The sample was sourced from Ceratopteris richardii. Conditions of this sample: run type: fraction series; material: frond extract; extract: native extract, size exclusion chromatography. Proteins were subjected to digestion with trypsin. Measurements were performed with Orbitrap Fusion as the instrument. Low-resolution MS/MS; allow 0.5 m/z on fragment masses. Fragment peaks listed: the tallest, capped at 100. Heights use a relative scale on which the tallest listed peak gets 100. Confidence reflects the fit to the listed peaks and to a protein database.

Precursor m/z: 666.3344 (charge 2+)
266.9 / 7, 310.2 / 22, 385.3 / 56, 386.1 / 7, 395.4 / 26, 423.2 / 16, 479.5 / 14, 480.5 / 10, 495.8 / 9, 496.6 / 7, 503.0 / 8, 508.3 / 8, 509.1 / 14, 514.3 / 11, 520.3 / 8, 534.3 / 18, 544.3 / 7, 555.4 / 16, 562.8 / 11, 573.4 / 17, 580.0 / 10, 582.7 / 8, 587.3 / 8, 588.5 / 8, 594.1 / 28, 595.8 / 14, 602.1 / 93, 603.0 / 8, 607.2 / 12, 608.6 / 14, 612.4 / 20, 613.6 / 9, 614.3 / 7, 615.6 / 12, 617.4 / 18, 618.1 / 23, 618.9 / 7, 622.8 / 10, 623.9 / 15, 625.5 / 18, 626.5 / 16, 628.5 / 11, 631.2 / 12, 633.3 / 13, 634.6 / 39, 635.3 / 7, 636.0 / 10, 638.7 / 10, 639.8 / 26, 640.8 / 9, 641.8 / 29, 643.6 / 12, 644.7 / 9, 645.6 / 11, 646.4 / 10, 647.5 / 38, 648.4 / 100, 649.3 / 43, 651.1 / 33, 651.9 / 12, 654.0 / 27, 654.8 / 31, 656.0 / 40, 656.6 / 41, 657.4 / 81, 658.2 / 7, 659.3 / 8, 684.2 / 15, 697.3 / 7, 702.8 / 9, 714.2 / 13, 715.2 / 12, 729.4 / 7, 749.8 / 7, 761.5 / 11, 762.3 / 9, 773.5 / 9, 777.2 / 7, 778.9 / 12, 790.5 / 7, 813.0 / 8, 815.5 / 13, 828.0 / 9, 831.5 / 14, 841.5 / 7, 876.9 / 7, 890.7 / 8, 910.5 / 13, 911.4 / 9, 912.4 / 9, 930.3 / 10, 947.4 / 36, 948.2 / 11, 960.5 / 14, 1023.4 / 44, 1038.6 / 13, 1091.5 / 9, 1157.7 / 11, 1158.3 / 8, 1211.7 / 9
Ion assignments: y3 at 385.3, y5 at 555.4, y7 at 831.5, y8 at 960.5, y10^2 at 573.4, b6 at 648.4, b7 at 777.2, b9 at 947.4, b11 at 1157.7, precursor-H2O^2 at 657.4, y3+i at 386.1, b6+i at 649.3, b9+i at 948.2
Proposed sequence: VSGQEM(+15.99)EGLPLR
Assignment confidence: high, 99%
Modified residues: oxidation on M6
Theoretical neutral mass: 1330.6551 Da
Mass error: -0.6 ppm
Intensity explained: 24%
Bond coverage: 7 of 11
Protein: Cardiolipin synthase N-terminal domain-containing protein (KP509_16G010500, A0A8T2T0S6)
Position in protein: 215-226
Precursor neutral mass: 1330.654 Da
Residues the ladder does not order: V1-S2, G3-Q4, G8-L9, P10-L11